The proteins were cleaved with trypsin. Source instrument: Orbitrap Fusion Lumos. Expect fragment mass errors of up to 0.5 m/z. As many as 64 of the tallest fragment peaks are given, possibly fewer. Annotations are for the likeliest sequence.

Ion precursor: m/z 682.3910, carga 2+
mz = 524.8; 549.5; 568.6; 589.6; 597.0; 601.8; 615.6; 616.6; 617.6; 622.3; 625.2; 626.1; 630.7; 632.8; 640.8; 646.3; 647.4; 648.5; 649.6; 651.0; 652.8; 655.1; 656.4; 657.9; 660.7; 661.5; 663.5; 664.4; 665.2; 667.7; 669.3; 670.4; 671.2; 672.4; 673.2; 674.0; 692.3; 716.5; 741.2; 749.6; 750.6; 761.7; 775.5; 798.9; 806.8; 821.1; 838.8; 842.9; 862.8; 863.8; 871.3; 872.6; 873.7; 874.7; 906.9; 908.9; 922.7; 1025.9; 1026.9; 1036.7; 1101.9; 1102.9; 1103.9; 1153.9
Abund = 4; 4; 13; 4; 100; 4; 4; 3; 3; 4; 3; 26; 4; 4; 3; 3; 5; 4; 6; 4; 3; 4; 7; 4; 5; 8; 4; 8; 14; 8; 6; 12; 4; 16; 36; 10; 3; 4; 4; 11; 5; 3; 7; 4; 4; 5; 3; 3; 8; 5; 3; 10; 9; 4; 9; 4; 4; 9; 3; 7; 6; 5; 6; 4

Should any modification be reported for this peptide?
No, none to report.

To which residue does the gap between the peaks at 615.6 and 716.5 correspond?
gap=100.9; residue=threonine (T); residue mass=101.0

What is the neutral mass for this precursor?
1362.767 Da, where the mass equals 2 times (m/z − 1.00728).

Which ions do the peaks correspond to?
549.5 y4
749.6 y6 +TV
862.8 y7 +L
1025.9 y8 +Y
1153.9 y9 +Q
626.1 y10(2+) +P
615.6 b5
716.5 b6 +T
568.6 y9-H2O(2+)
673.2 parent-H2O(2+)
750.6 y6 iso1
863.8 y7 iso1
1026.9 y8 iso1

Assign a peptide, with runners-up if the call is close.
LPQYLTVQFVR
How sure: confident
Runners-up: none found